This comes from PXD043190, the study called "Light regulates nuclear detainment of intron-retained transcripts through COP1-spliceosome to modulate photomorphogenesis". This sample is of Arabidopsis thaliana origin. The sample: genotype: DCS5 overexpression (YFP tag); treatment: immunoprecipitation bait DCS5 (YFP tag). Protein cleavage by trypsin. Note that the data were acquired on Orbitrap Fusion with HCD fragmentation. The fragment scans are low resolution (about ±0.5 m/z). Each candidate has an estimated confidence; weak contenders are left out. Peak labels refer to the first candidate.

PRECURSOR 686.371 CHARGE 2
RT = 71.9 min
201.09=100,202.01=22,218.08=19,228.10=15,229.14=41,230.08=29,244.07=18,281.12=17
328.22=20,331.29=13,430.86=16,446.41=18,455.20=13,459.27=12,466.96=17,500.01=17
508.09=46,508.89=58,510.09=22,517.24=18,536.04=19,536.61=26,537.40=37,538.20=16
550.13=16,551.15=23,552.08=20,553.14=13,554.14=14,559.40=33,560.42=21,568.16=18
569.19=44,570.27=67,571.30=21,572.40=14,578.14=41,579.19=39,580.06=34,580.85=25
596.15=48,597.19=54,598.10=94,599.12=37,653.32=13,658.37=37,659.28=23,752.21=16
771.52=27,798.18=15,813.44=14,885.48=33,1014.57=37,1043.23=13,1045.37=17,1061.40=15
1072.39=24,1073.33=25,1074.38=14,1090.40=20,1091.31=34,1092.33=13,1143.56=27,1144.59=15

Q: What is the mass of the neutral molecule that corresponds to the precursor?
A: The neutral mass is 1370.727 Da, from (m/z − 1.00728) × 2.

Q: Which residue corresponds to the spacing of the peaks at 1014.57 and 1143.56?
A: The step is 128.99; glutamate (E) has residue mass 129.04 and matches it.

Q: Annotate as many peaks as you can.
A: 218.08 = y(2) +AK, 331.29 = y(3) +L, 559.40 = y(5) +ID, 658.37 = y(6) +V, 771.52 = y(7) +L, 885.48 = y(8) +N, 1014.57 = y(9) +E, 508.09 = y(9)²⁺, 1143.56 = y(10) +E, 229.14 = b(2) +DL, 813.44 = b(7), 201.09 = a(2), 459.27 = a(4), 1144.59 = y(10) iso1

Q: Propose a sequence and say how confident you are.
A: DLEENLVIDLAK, almost certain

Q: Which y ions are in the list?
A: y2, y3, y5, y6, y7, y8, y9 and y10.

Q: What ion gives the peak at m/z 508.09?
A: m/z 508.09: y(9)²⁺, the last 9 residues (ENLVIDLAK), charge 2+.

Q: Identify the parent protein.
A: 6-phosphogluconolactonase 3, chloroplastic (PGL3, Q84WW2), residues 87 to 98.